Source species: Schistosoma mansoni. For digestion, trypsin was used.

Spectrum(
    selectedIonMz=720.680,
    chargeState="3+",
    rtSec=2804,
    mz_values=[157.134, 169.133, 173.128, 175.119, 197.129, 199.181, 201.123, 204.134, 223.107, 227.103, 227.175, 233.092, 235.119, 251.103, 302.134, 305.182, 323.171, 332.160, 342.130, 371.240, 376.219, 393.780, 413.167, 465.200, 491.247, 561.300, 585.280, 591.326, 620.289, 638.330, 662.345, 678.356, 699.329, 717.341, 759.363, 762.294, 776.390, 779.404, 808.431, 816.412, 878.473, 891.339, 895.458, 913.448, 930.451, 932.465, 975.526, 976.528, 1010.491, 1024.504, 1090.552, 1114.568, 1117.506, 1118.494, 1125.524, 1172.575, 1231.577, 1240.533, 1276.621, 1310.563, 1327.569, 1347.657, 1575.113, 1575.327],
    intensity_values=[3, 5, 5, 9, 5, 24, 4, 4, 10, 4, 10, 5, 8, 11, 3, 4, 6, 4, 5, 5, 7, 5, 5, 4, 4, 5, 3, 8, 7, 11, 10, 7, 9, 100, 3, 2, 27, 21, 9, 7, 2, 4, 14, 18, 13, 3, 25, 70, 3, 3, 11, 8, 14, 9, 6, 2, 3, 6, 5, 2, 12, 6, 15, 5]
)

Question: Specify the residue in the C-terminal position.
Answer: Lysine [K].

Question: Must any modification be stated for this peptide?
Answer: No modification to report.

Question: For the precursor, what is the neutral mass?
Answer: 2159.018 Da = 3 × (m/z − 1.00728).

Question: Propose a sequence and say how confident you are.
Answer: LLEDEKMEEINVPEDATGK
Certainty: very likely

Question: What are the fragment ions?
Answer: {"y2": 204.134, "y3": 305.182, "y4": 376.219, "y5": 491.247, "y6": 620.289, "y7": 717.341, "y8": 816.412, "y9": 930.451, "y11": 1172.575, "b2": 227.175, "b9": 1117.506, "y6-NH3 2+": 302.134, "y7-H2O": 699.329, "a2": 199.181, "int(PED)": 342.130, "int(PEDA)": 413.167}

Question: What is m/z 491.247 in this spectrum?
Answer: The ion at m/z 491.247 is y5, corresponding to the last 5 residues (DATGK), charge 1+.

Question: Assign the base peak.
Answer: m/z: 717.341 | Ion: y7 | Description: the last 7 residues (PEDATGK), charge 1+